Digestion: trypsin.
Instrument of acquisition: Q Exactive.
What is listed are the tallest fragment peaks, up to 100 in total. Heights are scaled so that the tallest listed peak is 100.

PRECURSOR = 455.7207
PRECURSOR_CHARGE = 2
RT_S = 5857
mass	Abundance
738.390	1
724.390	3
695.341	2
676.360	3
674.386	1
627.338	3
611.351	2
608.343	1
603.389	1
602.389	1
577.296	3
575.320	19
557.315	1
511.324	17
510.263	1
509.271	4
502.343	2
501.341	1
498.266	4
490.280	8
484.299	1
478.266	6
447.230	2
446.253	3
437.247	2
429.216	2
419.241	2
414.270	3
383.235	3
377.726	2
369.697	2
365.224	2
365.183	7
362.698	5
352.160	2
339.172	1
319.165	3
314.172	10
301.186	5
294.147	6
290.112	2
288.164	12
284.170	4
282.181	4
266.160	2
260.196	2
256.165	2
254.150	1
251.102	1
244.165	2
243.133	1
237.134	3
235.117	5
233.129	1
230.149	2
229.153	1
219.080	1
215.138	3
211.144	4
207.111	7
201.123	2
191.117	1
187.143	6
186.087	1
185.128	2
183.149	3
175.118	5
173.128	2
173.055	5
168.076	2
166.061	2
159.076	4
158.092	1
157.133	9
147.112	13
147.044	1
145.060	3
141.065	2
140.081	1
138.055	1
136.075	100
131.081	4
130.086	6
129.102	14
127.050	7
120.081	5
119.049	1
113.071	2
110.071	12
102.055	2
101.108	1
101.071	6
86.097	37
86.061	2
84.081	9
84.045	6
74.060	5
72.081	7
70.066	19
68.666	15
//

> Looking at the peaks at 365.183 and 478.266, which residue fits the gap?
The distance between the peaks is 113.083, which fits the residue mass of leucine or isoleucine (L/I), 113.084.

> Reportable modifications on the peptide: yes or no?
Yes, it is modified: oxidation on M7.

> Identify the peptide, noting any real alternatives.
GDYPLAM[+15.9949]K
Assignment confidence: 0.99

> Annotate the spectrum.
70.066 imm(P)
84.081 imm(K-NH3)
86.097 imm(L/I)
101.108 imm(K)
129.102 y1-H2O
130.086 y1-NH3
136.075 imm(Y)
145.060 a2
147.112 y1
157.133 LA-CO internal
173.055 b2
183.149 PL-CO internal
185.128 LA internal
211.144 PL internal
219.080 AM[+15.9949] internal
230.149 y2-CH4SO
256.165 y5-CH4SO++
282.181 PLA internal
288.164 y5++
294.147 y2
301.186 y3-CH4SO
365.183 y3
369.697 y6++
414.270 y4-CH4SO
429.216 PLAM[+15.9949] internal
478.266 y4
511.324 y5-CH4SO
575.320 y5
674.386 y6-CH4SO
738.390 y6

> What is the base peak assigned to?
Peak m/z 136.075 -> imm(Y): the immonium ion of tyrosine.

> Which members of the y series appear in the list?
y1, y2, y3, y4, y5 and y6.